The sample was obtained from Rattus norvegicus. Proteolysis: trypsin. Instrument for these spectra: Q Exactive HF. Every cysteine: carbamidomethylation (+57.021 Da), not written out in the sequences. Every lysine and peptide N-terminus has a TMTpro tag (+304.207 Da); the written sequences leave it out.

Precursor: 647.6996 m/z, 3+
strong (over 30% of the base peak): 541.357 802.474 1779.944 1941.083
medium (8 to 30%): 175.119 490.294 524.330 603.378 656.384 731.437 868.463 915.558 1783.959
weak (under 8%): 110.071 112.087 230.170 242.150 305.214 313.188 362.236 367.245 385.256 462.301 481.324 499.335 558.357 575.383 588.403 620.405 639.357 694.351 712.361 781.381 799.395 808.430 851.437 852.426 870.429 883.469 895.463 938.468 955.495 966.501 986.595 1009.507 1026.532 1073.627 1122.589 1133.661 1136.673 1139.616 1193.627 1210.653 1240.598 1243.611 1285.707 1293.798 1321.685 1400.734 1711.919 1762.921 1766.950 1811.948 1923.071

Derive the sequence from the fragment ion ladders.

Precursor m/z = 647.6996, charge = 3+, neutral mass = 1940.077 Da.

y ladder, read from the C-terminal end, beginning with water plus a proton (19.018):
y1 175.119: +156.101 = R
y(n) 541.357: +366.238 = a gap, not read here
y(n) 656.384: +115.027 = D
y(n) 868.463: +212.079 = a gap (could be D + P, in either order)
y(n) 955.495: +87.032 = S
y(n) 1026.532: +71.037 = A
y(n) 1139.616: +113.084 = L/I
y(n) 1210.653: +71.037 = A
Taking the last y ion from MH+ leaves 730.43 = a gap, not read here

b series | from N-terminus | start H+ (1.007):
b1 362.236: +361.229 = G with the terminal +304.21
b2 490.294: +128.058 = Q
b3 603.378: +113.084 = L/I
b4 731.437: +128.059 = Q
b5 802.474: +71.037 = A
b6 915.558: +113.084 = L/I
b7 986.595: +71.037 = A
b8 1073.627: +87.032 = S
b10 1285.707: +212.080 = a gap (could be D + P, in either order)
b11 1400.734: +115.027 = D

Putting the steps together: GQLQALAS(212.080 Da)D(366.238 Da)R. This is not a full sequence. Read L as L or I.

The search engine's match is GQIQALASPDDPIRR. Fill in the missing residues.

The gap of 212.080 is PD, calculated 212.080.
The gap of 366.238 is PIR, calculated 366.238.
Calculated mass 1940.076 Da; observed 1940.077 Da.

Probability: 99%
Fragment annotation:
112.09  imm R-NH3
175.12  y1
242.15  int QI
305.21  cleaved tag
313.19  int IQA
362.24  b1
367.25  int PIR
462.30  a2
490.29  b2
524.33  y4-NH3
541.36  y4
575.38  a3
603.38  b3
639.36  y5-NH3
656.38  y5
694.35  int PDDPIR
731.44  b4
802.47  b5
851.44  y7-NH3
868.46  y7
915.56  b6
938.47  y8-NH3
955.50  y8
986.60  b7
1009.51  y9-NH3
1026.53  y9
1073.63  b8
1122.59  y10-NH3
1139.62  y10
1193.63  y11-NH3
1210.65  y11
1285.71  b10
1321.69  y12-NH3
1400.73  b11
1941.08  p